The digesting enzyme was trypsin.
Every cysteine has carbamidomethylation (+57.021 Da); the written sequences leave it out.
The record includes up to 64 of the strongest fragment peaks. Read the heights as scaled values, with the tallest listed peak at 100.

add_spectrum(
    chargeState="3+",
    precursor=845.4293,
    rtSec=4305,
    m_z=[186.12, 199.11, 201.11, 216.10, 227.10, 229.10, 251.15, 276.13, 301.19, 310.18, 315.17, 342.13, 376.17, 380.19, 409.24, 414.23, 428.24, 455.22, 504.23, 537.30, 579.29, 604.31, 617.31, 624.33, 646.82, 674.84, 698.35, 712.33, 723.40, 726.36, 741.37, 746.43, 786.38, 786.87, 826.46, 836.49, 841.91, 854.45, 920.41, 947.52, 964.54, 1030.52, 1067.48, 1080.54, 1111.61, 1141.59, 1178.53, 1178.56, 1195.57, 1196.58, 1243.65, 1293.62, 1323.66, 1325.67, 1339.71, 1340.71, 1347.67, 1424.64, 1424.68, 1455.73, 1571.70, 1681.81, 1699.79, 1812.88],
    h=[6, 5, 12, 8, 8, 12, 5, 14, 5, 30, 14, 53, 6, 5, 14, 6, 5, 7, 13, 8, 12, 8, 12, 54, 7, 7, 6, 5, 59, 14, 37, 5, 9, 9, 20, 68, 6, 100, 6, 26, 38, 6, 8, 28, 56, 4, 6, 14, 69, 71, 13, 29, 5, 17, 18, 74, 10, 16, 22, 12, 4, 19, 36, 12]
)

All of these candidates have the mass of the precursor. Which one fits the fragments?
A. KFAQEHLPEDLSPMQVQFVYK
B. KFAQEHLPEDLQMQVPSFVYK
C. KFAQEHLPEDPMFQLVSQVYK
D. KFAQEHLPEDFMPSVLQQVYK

C, i.e. KFAQEHLPEDPMFQLVSQVYK.

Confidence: 0.99
Fragment annotation: 854.45 [b7], 1195.57 [b10], 836.49 [y7], 723.40 [y6], 1111.61 [y9], 624.33 [y5], 342.13 [internal PED], 964.54 [y8], 741.37 [b6], 310.18 [y2], 1080.54 [b9], 947.52 [y8-NH3], 826.46 [a7], 1339.71 [y11], 315.17 [internal VSQ], 276.13 [internal FQ], 409.24 [y3], 504.23 [internal PMFQ], 229.10 [internal PM], 201.11 [internal PM-CO], 617.31 [internal PMFQL], 216.10 [internal SQ], 537.30 [y4], 227.10 [internal PE], 604.31 [b5], 646.82 [b11(2+)], 414.23 [internal VSQV], 376.17 [internal PMF], 1030.52 [y17(2+)], 199.11 [internal PE-CO], 712.33 [b12(2+)], 380.19 [internal EHL], 251.15 [internal HL]